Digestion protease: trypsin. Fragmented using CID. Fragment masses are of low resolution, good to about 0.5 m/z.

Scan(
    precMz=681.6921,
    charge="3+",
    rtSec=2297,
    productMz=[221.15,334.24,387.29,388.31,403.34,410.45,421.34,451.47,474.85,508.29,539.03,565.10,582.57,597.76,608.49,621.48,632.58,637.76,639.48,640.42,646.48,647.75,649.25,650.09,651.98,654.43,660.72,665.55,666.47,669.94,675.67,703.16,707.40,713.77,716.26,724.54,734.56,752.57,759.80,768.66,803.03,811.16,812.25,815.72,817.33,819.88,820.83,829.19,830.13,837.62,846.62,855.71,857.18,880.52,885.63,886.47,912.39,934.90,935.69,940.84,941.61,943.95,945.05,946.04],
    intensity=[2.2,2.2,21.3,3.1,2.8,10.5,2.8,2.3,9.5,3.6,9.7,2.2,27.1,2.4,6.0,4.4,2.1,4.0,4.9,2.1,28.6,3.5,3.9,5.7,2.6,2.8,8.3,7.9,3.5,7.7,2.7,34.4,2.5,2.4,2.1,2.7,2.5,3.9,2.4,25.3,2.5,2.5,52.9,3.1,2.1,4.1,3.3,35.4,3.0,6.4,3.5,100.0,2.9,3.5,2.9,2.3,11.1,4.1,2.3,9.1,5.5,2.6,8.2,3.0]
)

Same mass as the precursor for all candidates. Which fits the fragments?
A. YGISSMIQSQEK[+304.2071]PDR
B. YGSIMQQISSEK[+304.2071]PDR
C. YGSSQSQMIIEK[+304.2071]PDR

A fits best.

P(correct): 0.99
Peaks accounted for: b2 (221.15), b3 (334.24), y3 (387.29), y3 13C (388.31), y4++ (410.45), b4 (421.34), y5++ (474.85), b5 (508.29), y6++ (539.03), y7++ (582.57), b6 (639.48), b6 13C (640.42), y8++ (646.48), y9++ (703.16), b7 (752.57), y10++ (768.66), y11++ (812.25), b12++ (829.19), y12++ (855.71), b8 (880.52), y13++ (912.39), y14++ (940.84)